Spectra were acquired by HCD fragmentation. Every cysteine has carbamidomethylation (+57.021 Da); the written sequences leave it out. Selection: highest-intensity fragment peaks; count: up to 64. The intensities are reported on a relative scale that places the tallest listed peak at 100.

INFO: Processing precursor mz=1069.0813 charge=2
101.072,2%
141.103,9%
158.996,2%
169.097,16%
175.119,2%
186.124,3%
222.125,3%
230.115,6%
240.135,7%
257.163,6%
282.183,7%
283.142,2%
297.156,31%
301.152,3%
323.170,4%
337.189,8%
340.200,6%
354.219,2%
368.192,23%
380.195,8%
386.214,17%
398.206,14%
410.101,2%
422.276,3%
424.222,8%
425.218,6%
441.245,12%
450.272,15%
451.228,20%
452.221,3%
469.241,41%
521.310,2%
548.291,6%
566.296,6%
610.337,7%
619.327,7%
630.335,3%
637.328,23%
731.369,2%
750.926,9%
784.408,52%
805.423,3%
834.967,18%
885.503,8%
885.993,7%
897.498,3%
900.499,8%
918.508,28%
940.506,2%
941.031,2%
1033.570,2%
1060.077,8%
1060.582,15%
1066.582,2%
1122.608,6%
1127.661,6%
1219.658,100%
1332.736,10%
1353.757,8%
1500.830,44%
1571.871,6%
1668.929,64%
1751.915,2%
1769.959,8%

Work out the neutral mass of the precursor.
It is 2136.148 Da, since (m/z − 1.00728) × 2 gives that value.

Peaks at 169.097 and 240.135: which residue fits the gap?
Here the gap is 71.038, a match for alanine (A) with its residue mass of 71.037.

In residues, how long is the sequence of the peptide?
It contains 23 residues.

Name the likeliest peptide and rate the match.
APAQTPAPALPGPALPGPFPGGR - very strong, 99%

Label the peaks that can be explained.
  101.07 immonium Q
  141.10 a2
  169.10 b2
  175.12 y1
  222.13 b3-H2O
  230.12 int(QT)
  240.14 b3
  282.18 int(PAL)
  283.14 int(AQT-H2O)
  297.16 int(PAQ)
  301.15 int(AQT)
  323.17 int(PGPA)
  337.19 int(PAPA)
  340.20 a4
  368.19 b4
  386.21 y4
  398.21 int(PAQT)
  441.25 a5
  450.27 int(PAPAL)
  451.23 b5-H2O
  452.22 b5-NH3
  469.24 b5
  548.29 b6-H2O
  566.30 b6
  610.34 y13²⁺
  619.33 b7-H2O
  630.34 y6
  637.33 b7
  750.93 y16²⁺
  784.41 y8
  805.42 b9
  834.97 y18²⁺
  885.50 y19²⁺
  897.50 y9
  900.50 b10-H2O
  918.51 b10
  940.51 y20-H2O²⁺
  1033.57 y22²⁺
  1060.08 precursor-H2O²⁺
  1060.58 precursor-NH3²⁺
  1122.61 y12
  1219.66 y13
  1332.74 y14
  1353.76 b15
  1500.83 y16
  1571.87 y17
  1668.93 y18
  1769.96 y19

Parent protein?
Eukaryotic translation initiation factor 3 subunit F (EIF3F, O00303), residues 68 to 90.

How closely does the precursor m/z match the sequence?
The computed m/z is 1069.0813; the error is therefore 0.0 ppm.

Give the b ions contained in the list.
b2, b3, b4, b5, b6, b7, b9, b10 and b15.

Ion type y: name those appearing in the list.
y1, y4, y6, y8, y9, y12, y13, y14, y16, y17, y18, y19 and y22.